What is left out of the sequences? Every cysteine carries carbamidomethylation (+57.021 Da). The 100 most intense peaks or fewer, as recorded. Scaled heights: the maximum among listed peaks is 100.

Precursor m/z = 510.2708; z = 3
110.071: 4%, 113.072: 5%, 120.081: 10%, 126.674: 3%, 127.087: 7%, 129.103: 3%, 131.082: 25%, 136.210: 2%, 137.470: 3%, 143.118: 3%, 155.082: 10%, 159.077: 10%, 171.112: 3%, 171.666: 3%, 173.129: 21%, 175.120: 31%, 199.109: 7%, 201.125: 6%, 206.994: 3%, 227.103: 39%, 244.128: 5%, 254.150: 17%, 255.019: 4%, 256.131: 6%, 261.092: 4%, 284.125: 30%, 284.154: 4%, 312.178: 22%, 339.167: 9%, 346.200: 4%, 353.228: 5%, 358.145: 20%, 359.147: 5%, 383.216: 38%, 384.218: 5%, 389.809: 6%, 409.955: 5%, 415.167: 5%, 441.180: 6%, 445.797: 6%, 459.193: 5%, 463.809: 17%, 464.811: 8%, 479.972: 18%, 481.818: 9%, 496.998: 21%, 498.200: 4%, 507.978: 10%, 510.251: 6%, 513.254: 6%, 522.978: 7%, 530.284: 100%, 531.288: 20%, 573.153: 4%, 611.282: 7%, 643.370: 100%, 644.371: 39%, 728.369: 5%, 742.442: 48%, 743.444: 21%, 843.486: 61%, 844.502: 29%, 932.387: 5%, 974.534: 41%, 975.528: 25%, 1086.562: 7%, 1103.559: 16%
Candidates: {"ASLGPEMTVLFAHR": "99%"}
Mods: none
Explained intensity: 73%
Cleavages seen: 9 of 13
Protein: E3 ubiquitin-protein ligase SH3RF2 (SH3RF2, Q8TEC5)
Residues: 679-692
Assignments: 110.071 (immonium H), 120.081 (immonium F), 127.087 (internal GP-CO), 131.082 (a2), 143.118 (internal LG-CO), 155.082 (internal GP), 159.077 (b2), 171.112 (internal LG), 173.129 (internal SL-CO), 175.120 (y1), 199.109 (internal PE-CO), 201.125 (internal SL), 227.103 (internal PE), 254.150 (b3-H2O), 261.092 (internal EM), 284.125 (internal GPE), 312.178 (y2), 358.145 (internal PEM), 359.147 (internal PEM isotope), 383.216 (y3), 384.218 (y3 isotope), 415.167 (internal GPEM), 459.193 (internal PEMT), 513.254 (y4-NH3), 530.284 (y4), 531.288 (y4 isotope), 643.370 (y5), 644.371 (y5 isotope), 742.442 (y6), 743.444 (y6 isotope), 843.486 (y7), 974.534 (y8)

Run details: The material is from Homo sapiens. Fragment ions were generated by HCD.